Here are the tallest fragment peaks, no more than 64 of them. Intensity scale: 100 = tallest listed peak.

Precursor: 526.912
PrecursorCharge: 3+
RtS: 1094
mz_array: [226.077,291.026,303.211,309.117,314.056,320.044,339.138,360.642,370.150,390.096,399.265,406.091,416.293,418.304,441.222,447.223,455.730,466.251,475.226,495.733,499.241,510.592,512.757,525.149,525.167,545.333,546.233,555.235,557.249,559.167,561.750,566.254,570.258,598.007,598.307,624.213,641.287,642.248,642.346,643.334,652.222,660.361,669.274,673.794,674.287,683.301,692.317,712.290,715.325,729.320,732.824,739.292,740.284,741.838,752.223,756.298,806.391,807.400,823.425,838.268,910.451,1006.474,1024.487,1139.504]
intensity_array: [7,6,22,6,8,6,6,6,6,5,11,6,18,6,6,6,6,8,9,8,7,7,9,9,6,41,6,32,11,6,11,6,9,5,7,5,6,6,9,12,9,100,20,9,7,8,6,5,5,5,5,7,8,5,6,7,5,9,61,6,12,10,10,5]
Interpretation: PVENDNSYDELKR
Assignment confidence: near certain
Competing matches: none found
Chemical formula: C66H103N19O26 | Cleavages seen: 8 of 12 | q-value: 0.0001 | Observed mass: 1577.714 Da | Specificity: one end was not made by the enzyme | Residues the ladder does not order: P1-N4, K12-R13
Assigned peaks: [(303.211, "y2"), (399.265, "y3-NH3"), (416.293, "y3"), (447.223, "y7-NH3++"), (455.730, "y7++"), (512.757, "y8++"), (545.333, "y4"), (555.235, "b5"), (561.750, "y9-NH3++"), (570.258, "y9++"), (642.346, "y5-H2O"), (643.334, "y5-NH3"), (660.361, "y5"), (669.274, "b6"), (732.824, "y12-NH3++"), (806.391, "y6-NH3"), (823.425, "y6"), (910.451, "y7"), (1006.474, "y8-H2O"), (1024.487, "y8")]

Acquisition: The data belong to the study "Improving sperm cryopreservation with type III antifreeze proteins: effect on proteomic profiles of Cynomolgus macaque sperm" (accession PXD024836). Conditions of this sample: organism: Macaca fascicularis; material: sperm. The proteins underwent trypsin digestion. Data were collected on timsTOF Pro.